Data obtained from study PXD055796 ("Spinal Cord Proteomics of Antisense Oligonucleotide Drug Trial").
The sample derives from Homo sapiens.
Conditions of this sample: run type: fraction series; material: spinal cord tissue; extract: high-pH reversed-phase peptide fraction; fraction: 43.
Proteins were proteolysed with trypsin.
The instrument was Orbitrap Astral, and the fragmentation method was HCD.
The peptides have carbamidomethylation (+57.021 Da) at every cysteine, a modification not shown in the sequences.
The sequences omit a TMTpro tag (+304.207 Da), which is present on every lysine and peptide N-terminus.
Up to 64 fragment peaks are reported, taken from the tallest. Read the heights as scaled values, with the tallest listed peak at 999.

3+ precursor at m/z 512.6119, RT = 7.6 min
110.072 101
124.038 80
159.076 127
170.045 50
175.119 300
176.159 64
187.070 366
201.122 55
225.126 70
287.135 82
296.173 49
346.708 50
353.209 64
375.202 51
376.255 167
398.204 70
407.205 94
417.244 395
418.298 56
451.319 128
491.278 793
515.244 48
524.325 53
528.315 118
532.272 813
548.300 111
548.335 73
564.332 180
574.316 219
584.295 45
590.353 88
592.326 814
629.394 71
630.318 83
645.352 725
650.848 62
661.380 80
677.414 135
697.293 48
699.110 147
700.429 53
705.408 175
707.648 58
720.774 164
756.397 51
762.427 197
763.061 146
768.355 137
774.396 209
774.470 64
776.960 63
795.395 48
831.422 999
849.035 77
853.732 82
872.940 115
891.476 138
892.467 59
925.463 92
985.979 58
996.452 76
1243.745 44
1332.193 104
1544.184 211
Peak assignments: y1 = 175.119, y3 = 417.244, y4 = 532.272, y5 = 645.352, y6 = 774.396, y7 = 831.422, b1 = 376.255, b2 = 491.278, b3 = 592.326, b4 = 705.408, b5 = 762.427, b6 = 891.476, y2-NH3 = 287.135, y4-NH3 = 515.244, y6-H2O = 756.397, y7-H2O(2+) = 407.205, b3-H2O = 574.316, a3 = 564.332, a4 = 677.414, int GE-CO = 159.076, int GE = 187.070
Candidate sequences:
#1 ADTLGELDLER | 99%
Calculated mass: 1534.8163 Da; Cleavages seen: 9 of 10; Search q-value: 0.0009; Precursor neutral mass: 1534.814 Da